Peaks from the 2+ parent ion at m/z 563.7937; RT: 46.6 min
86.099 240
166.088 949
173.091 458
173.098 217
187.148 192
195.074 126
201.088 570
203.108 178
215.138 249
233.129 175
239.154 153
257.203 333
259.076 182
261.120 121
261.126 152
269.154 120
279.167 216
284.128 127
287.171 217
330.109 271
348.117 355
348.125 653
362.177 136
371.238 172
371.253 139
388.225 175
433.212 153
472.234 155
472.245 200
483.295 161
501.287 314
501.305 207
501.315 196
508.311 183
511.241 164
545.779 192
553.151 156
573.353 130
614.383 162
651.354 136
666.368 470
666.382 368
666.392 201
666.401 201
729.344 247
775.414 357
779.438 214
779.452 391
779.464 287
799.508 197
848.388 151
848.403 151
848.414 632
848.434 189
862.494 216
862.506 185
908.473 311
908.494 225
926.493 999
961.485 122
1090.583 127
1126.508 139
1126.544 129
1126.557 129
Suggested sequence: AEM(ox)ITGKTLF
Estimated confidence: 50%
Close rivals: AEM(ox)LTGKTLF (50%)
Leucine and isoleucine cannot be told apart here.
Measured neutral mass: 1125.573 Da
Interpreted peaks, assuming the first:
86.099 240 imm. L/I
166.088 949 y1
173.091 458 a2
173.098 217 none
187.148 192 none
195.074 126 none
201.088 570 b2
203.108 178 none
215.138 249 int. IT
233.129 175 int. M(ox)I-CO
239.154 153 none
257.203 333 none
259.076 182 none
261.120 121 none
261.126 152 int. M(ox)I
269.154 120 none
279.167 216 y2
284.128 127 b3-CH4SO
287.171 217 int. TGK
330.109 271 b3-H2O
348.117 355 none
348.125 653 b3
362.177 136 int. M(ox)IT
371.238 172 none
371.253 139 none
388.225 175 none
433.212 153 none
472.234 155 none
472.245 200 b9-H2O++
483.295 161 none
501.287 314 none
501.305 207 none
501.315 196 none
508.311 183 y4
511.241 164 none
545.779 192 none
553.151 156 none
573.353 130 none
614.383 162 none
651.354 136 none
666.368 470 none
666.382 368 y6
666.392 201 none
666.401 201 none
729.344 247 b7-H2O
775.414 357 none
779.438 214 none
779.452 391 none
779.464 287 y7
799.508 197 none
848.388 151 none
848.403 151 none
848.414 632 b8
848.434 189 none
862.494 216 none
862.506 185 y8-CH4SO
908.473 311 none
908.494 225 y8-H2O
926.493 999 y8
961.485 122 b9
1090.583 127 none
1126.508 139 none
1126.544 129 none
1126.557 129 none

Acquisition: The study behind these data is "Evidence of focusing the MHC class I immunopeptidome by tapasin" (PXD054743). Species of origin: Homo sapiens. The sample: strain: LCL 721.220; material: B-lymphoblast cell line; genotype: HLA-B*44:05 W147A mutant with tapasin; extract: MHC class I immunoaffinity purified peptides, acid eluted; fraction: 3. The analysis was done without digesting the sample with a protease. Which instrument? TripleTOF 5600.